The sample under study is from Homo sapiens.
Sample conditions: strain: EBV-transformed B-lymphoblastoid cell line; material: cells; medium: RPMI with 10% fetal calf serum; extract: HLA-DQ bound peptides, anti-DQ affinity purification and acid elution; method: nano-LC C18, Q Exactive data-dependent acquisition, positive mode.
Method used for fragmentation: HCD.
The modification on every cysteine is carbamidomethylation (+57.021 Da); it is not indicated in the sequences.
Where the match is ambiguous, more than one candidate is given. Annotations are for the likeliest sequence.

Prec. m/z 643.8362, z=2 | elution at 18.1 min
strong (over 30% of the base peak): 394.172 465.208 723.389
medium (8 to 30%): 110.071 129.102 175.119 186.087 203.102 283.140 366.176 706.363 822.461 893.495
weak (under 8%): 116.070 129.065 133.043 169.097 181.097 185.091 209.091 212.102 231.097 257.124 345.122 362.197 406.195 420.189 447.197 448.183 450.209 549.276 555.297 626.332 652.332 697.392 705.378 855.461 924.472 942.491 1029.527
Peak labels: 110.071 is H immonium, 129.065 is internal AG, 169.097 is internal PA, 175.119 is y1+, 181.097 is a2+, 186.087 is internal GQ, 209.091 is b2+, 257.124 is internal GQA, 283.140 is internal PGQ, 362.197 is y7++, 366.176 is a4+, 394.172 is b4+, 447.197 is b5-H2O+, 448.183 is b5-NH3+, 450.209 is internal PAGSH, 465.208 is b5+, 549.276 is internal PAGSHV, 555.297 is y5+, 626.332 is y6+, 705.378 is y7-H2O+, 706.363 is y7-NH3+, 723.389 is y7+, 822.461 is y8+, 893.495 is y9+
Proposed peptide: [Gln->pyro-Glu]-QPGQAVPAGSHVR - near certain
Modified residues: cyclisation to pyroglutamate on the N-terminus
Formula: C55H87N19O17
Monoisotopic mass: 1285.6527 Da
Share of listed intensity explained: 82%
Cleavages seen: 7 of 12
From protein: Nucleotide exchange factor SIL1 (SIL1, Q9H173)
Observed mass: 1285.658 Da